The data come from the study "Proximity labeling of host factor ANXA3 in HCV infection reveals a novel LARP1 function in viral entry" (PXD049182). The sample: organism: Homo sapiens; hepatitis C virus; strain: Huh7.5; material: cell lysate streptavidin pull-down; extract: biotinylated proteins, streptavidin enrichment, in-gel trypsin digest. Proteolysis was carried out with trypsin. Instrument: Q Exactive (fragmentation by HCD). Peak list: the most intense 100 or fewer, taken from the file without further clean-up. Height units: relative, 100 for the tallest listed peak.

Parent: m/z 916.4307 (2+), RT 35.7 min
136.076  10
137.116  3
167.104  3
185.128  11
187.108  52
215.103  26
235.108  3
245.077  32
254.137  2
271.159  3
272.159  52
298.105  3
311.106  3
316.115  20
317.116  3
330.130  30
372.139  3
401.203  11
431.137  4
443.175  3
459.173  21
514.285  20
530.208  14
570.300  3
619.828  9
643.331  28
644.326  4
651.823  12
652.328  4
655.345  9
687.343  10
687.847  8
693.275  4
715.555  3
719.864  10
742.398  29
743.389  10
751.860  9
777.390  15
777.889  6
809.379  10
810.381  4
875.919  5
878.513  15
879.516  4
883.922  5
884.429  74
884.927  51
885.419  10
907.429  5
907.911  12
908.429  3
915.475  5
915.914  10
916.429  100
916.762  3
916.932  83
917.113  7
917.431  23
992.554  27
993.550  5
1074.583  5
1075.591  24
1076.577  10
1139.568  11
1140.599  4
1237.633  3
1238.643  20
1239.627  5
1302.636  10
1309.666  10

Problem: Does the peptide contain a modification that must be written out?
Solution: Yes, oxidation on M7, a heavy SILAC label on K9 and a heavy SILAC label on R15.

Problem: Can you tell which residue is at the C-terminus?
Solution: That is arginine (R).

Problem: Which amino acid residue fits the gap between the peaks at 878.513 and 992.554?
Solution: The gap is 114.041, which matches asparagine (N), residue mass 114.043.

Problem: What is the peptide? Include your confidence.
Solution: DVDEAYM[Oxidation]NK[Label:13C(6)15N(2)]VELESR[Label:13C(6)15N(4)] (0.99)

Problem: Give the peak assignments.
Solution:
136.076  immonium Y
185.128  y1+
187.108  a2+
215.103  b2+
235.108  int(AY)
245.077  int(DE)
272.159  y2+
298.105  int(DEA-H2O)
311.106  int(YM[Oxidation])
316.115  int(DEA)
317.116  int(DEA) 13C
330.130  b3+
401.203  y3+
459.173  b4+
514.285  y4+
530.208  b5+
570.300  y9++
619.828  y10-CH4SO++
643.331  y5+
651.823  y10++
652.328  y10++ 13C
655.345  y11-CH4SO++
687.343  y11++
687.847  y11++ 13C
693.275  b6+
742.398  y6+
751.860  y12++
809.379  y13++
878.513  y7+
879.516  y7+ 13C
884.429  precursor-CH4SO++
884.927  precursor-CH4SO++ 13C
907.429  precursor-H2O++
907.911  precursor-NH3++
916.429  precursor++
916.932  precursor++ 13C
917.431  precursor++ 13C2
992.554  y8+
993.550  y8+ 13C
1075.591  y9-CH4SO+
1139.568  y9+
1238.643  y10-CH4SO+
1302.636  y10+

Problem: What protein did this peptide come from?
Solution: Keratin, type II cytoskeletal 8 (KRT8, P05787, Homo sapiens), residues 199 to 213.

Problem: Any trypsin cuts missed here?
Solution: No, none.